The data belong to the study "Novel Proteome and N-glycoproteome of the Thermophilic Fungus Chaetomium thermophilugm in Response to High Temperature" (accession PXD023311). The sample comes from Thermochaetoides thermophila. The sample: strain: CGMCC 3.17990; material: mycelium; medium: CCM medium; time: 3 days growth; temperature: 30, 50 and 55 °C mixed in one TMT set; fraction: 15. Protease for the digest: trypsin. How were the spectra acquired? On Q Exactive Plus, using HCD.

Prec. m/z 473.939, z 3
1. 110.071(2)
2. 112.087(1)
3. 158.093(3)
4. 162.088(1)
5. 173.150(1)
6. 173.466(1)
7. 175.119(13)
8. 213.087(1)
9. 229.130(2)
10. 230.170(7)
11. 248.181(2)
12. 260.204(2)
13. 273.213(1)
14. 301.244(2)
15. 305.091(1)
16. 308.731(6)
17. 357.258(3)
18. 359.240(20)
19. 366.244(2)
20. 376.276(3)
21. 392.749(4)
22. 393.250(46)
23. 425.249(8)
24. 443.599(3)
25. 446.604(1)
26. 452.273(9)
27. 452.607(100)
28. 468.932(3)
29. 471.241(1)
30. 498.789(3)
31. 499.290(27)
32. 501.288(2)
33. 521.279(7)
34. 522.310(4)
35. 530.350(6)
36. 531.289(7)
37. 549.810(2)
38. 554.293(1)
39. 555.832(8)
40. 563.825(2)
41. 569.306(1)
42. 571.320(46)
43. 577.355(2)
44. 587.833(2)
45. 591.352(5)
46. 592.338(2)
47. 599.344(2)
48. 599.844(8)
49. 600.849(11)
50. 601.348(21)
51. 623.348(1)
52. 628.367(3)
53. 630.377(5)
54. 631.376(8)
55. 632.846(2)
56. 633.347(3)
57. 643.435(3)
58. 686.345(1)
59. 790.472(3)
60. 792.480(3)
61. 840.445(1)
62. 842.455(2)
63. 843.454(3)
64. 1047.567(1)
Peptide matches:
#1 [TMT6plex]-M[Oxidation]K[TMT6plex]DPDLAR - 0.99
Molecular formula: C55[13C]8H108N14[15N]2O18S | Matched intensity: 47% | Bonds covered: 6 of 7 | Neutral mass: 1418.795 Da
Labelled peaks: precursor-CH4SO+++ 452.607; y5+ 571.320; y3+ 359.240; y1+ 175.119; b3++ 425.249; intact tag 230.170; b5++ 531.289; y7++ 522.310; y1-NH3+ 158.093; b6++ 587.833; y2-NH3+ 229.130; y5-NH3+ 554.293; immonium R-NH3 112.087; y6+ 686.345; b7++ 623.348